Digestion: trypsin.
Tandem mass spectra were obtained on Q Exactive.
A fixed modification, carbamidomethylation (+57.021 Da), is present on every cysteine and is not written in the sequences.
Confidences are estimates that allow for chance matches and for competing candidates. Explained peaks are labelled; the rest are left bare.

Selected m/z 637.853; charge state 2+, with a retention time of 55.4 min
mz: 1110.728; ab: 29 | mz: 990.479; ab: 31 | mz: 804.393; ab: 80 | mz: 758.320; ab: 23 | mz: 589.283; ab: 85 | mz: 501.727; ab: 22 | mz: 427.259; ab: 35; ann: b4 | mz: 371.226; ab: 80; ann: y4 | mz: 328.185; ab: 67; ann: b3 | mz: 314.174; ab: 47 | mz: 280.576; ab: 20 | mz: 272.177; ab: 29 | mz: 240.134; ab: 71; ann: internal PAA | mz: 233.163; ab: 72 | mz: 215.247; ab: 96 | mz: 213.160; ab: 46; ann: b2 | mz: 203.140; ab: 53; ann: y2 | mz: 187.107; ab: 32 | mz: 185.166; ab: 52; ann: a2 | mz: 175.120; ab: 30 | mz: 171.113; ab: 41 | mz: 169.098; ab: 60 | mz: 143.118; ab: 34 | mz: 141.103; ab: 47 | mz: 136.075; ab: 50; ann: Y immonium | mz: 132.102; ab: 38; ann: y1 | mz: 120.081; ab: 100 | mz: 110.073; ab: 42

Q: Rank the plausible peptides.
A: LVDVVYSQPAAL [0.99]

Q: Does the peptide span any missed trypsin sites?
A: The peptide contains none.